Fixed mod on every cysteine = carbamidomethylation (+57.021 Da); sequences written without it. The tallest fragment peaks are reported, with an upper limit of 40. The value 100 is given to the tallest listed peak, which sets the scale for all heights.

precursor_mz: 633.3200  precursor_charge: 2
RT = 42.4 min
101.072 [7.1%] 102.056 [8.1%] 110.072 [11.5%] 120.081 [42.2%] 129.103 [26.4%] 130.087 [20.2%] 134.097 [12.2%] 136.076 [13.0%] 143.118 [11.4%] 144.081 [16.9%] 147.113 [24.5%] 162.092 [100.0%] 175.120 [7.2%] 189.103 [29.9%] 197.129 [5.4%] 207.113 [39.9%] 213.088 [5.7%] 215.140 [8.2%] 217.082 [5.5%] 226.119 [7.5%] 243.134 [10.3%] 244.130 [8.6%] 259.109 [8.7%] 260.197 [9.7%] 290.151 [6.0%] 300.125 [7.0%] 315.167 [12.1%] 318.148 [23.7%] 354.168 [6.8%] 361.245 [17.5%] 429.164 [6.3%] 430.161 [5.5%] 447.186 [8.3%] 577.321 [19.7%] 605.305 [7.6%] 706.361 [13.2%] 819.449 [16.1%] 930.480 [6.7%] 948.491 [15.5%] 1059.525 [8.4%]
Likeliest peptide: [Acetyl]-FQELESETLK (very strong)
PTMs: acetylation on the N-terminus
Molecular formula: C56H88N12O21
Calculated mass: 1264.6187 Da
Precursor error: +5.3 ppm
Matched intensity: 66%
Protein: Prostatic acid phosphatase (ACP3, P15309)
Location: 164-173
Species: Homo sapiens
Residues the ladder does not order: F1-Q2, S6-E7
Assignments: a1+ 162.092; imm(F) 120.081; y1-H2O+ 129.103; y1+ 147.113; b2+ 318.148; y1-NH3+ 130.087; y5+ 577.321; y3+ 361.245; y7+ 819.449; y8+ 948.491; y6+ 706.361; int(EL) 243.134; y2+ 260.197; y9-NH3+ 1059.525; b3+ 447.186; int(TL) 215.140; imm(E) 102.056; imm(Q) 101.072; y8-H2O+ 930.480; a2+ 290.151; b3-NH3+ 430.161; int(ES) 217.082; int(TL-H2O) 197.129

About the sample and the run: The sample comes from Homo sapiens. Recorded for this sample: material: ejaculated spermatozoa. Protease: trypsin. Ion dissociation was performed by HCD.